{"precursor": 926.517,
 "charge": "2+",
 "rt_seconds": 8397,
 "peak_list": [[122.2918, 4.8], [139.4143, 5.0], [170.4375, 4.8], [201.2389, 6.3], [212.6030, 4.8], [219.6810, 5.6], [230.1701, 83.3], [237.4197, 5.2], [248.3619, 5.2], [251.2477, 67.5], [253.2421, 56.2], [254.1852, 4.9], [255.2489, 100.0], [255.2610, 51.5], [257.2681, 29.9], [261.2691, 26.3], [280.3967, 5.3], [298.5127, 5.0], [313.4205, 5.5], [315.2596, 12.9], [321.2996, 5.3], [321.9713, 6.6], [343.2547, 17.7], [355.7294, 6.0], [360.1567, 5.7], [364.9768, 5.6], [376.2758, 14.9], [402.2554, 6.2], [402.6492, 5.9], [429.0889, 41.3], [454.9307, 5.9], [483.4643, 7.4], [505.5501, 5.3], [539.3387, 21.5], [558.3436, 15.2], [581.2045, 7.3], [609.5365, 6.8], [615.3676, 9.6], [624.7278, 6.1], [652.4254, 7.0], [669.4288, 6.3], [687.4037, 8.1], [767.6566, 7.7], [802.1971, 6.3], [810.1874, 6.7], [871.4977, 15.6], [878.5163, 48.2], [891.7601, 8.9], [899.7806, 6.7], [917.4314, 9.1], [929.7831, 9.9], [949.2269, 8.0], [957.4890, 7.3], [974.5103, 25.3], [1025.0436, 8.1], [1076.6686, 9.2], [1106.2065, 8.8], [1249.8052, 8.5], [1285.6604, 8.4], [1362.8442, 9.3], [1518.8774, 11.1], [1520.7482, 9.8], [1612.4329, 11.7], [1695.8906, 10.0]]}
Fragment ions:
mz,ion
230.17,intact tag
878.52,y5
974.51,b7
539.34,y2
343.25,b1
558.34,b3
376.28,y1
315.26,a1
615.37,b4
957.49,b7-NH3
652.43,y3
Peptide call: [TMT6plex]-ITNGPFDPELYK[TMT6plex] [0.99]
Mods: a TMT 6/10/11-plex tag on the N-terminus and a TMT 6/10/11-plex tag on K12
Formula: C81[13C]8H136N16[15N]2O24
Bonds covered: 7 of 11
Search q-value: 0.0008
Species: Cyprinodon variegatus

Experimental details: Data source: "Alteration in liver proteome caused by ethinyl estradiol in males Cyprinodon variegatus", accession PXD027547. The sample material stems from Cyprinodon variegatus. Recorded for this sample: run type: fraction series; material: liver; sex: male; TMT mix: 5 ethinyl estradiol 100 ng/L pools and 5 solvent control (DMSO) pools; time: 7 days exposure. The peptides come from proteins digested with trypsin. Measured on LTQ Orbitrap Elite.